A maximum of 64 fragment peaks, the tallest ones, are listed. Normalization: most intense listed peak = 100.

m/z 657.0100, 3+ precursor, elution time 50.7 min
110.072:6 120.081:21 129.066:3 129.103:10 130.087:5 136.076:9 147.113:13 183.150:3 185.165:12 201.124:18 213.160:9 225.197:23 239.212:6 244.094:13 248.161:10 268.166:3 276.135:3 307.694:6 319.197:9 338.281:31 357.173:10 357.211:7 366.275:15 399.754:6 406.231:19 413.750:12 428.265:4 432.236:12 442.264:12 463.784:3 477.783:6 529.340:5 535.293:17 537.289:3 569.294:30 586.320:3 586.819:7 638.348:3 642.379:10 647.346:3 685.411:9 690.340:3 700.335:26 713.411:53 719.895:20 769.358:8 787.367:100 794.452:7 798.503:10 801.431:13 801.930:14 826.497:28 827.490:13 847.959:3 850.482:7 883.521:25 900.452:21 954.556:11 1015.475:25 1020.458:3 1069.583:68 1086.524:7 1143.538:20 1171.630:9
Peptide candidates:
1) FQRPLALGADISMYSATK - highly likely, 90%
Mods: none
Precursor error: -2.9 ppm
Explained intensity: 71%
Bond coverage: 15 of 17
Fragment annotation:
120.081  immonium F
129.066  internal GA
129.103  y1-H2O
130.087  y1-NH3
136.076  immonium Y
147.113  y1
201.124  internal IS
244.094  internal GAD
248.161  y2
276.135  b2
319.197  y3
357.211  b6++
406.231  y4
413.750  b7++
432.236  b3
442.264  b8++
477.783  b9++
535.293  b10++
569.294  y5
642.379  b5
700.335  y6
713.411  b6
769.358  y7-H2O
787.367  y7
798.503  a7
826.497  b7
883.521  b8
900.452  y8
954.556  b9
1015.475  y9
1069.583  b10
1086.524  y10
1143.538  y11

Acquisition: The specimen is from Homo sapiens. These are HCD spectra.